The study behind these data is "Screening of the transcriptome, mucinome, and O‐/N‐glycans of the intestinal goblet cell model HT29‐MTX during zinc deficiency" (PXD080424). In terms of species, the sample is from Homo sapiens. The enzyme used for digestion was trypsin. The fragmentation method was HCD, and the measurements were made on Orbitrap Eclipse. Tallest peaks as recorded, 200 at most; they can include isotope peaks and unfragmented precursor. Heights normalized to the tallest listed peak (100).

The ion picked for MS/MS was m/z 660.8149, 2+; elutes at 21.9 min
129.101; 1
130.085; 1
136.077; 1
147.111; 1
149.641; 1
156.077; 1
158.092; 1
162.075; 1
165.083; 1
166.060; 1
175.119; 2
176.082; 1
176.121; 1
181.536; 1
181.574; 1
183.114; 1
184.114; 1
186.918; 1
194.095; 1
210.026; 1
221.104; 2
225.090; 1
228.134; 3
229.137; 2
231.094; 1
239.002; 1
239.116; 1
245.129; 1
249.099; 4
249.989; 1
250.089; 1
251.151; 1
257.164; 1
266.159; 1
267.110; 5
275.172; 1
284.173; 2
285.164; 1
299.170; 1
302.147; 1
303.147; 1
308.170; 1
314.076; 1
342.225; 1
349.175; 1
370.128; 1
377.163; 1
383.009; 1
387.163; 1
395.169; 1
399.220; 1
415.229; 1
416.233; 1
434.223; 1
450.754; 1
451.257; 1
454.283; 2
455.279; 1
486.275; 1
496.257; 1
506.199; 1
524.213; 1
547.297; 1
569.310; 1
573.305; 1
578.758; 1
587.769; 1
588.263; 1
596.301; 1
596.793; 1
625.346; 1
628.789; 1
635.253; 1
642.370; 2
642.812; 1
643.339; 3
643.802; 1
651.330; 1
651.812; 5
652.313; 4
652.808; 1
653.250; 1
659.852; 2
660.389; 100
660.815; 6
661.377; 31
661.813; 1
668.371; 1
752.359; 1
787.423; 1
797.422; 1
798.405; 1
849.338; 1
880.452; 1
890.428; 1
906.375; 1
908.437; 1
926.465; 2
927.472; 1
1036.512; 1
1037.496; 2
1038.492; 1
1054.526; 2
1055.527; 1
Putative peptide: EHQEEVDGLHK
ID confidence: confident
Other contenders: none found
Modifications: none | Formula: C55H85N17O21 | Calculated mass: 1319.6106 Da | Error: +3.5 ppm | Backbone bonds with an ion: 9 of 10 | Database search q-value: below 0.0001 | Protein match: Keratin, type I cytoskeletal 20 (KRT20, P35900) | Position in protein: 207-217 | Protein's organism: Homo sapiens | Order not shown by the fragments: G8-L9
Assignments:
p(2+): 660.815
p-H2O(2+): 651.812
b2: 267.110
p-H2O(2+)+i: 652.313
b2-H2O: 249.099
y9-NH3: 1037.496
y9: 1054.526
y2: 284.173
y4: 454.283
y8: 926.465
b3-H2O: 377.163
y5: 569.310
y1-H2O: 129.101
y9-NH3+i: 1038.492
y9+i: 1055.527
y10(2+): 596.301
b3: 395.169
y7: 797.422
b10(2+): 587.769
y1: 147.111
y8-H2O: 908.437
y8+i: 927.472
b5-H2O: 635.253
y9-H2O: 1036.512
b10-H2O(2+): 578.758
b4-H2O: 506.199
y6: 668.371
a2: 239.116
b7-H2O: 849.338
y7(2+): 399.220
b5: 653.250
b8-H2O: 906.375
b4: 524.213
y1-NH3: 130.085
internal LH: 251.151